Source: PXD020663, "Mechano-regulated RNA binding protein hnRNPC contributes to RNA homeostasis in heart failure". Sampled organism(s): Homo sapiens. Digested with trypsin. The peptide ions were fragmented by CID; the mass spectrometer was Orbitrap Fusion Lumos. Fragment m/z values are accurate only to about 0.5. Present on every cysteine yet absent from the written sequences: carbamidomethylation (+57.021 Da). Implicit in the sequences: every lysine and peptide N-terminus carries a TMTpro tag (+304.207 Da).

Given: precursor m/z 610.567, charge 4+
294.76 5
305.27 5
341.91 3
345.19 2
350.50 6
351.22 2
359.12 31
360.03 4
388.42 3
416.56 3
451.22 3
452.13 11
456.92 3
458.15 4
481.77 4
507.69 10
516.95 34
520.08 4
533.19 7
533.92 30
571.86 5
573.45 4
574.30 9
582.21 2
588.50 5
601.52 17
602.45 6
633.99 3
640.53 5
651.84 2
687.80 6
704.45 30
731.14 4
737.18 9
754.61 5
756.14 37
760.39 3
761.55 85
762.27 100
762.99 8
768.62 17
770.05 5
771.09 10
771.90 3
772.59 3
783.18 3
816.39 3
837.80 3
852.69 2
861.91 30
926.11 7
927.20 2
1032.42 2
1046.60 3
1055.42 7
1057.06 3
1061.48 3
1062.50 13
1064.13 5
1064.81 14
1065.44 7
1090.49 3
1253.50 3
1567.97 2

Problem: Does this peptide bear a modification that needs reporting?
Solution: No, none.

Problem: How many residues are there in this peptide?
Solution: A total of 15 residues.

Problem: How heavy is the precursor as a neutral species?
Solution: It is 2438.239 Da, since (m/z − 1.00728) × 4 gives that value.

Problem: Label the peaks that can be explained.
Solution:
- 294.76: y4++
- 359.12: y5++
- 452.13: y7++
- 507.69: y8-H2O++
- 516.95: y8++
- 533.92: b4++
- 574.30: y9++
- 588.50: y4+
- 704.45: b7++
- 756.14: b14+++
- 768.62: b8++
- 861.91: b10++
- 1032.42: y8+

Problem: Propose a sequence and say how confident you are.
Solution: SQNKPEDEADEWARR
Reliability: almost certain
Competing matches: n/a